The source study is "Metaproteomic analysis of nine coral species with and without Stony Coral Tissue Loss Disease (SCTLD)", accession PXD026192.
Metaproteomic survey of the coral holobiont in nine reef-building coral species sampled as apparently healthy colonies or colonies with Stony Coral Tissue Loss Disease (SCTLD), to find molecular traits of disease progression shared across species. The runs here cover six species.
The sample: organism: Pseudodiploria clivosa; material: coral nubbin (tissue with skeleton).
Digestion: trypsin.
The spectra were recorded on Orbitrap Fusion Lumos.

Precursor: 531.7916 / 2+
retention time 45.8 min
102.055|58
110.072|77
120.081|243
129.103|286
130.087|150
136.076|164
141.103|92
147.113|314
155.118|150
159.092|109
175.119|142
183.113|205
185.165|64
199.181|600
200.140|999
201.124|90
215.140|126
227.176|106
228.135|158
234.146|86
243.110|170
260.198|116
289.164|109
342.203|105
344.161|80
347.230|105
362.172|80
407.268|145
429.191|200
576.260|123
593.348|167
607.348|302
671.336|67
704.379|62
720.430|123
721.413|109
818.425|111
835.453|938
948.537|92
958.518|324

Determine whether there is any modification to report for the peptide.
Modifications to report: none.

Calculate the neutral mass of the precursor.
Take the m/z, subtract 1.00728, multiply what remains by 2, and you get 1061.569 Da.

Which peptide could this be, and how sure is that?
NINQWFIK
Certainty: 99%
Could also be: nothing close

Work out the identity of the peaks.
[(120.081, "imm F"), (129.103, "y1-H2O"), (130.087, "y1-NH3"), (147.113, "y1"), (159.092, "imm W"), (200.140, "a2"), (228.135, "b2"), (243.110, "int. NQ"), (260.198, "y2"), (407.268, "y3"), (429.191, "int. NQW"), (576.260, "int. NQWF"), (593.348, "y4"), (704.379, "y5-NH3"), (721.413, "y5"), (818.425, "y6-NH3"), (835.453, "y6"), (948.537, "y7")]

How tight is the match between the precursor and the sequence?
Against the calculated m/z of 531.7902, the error is +2.7 ppm.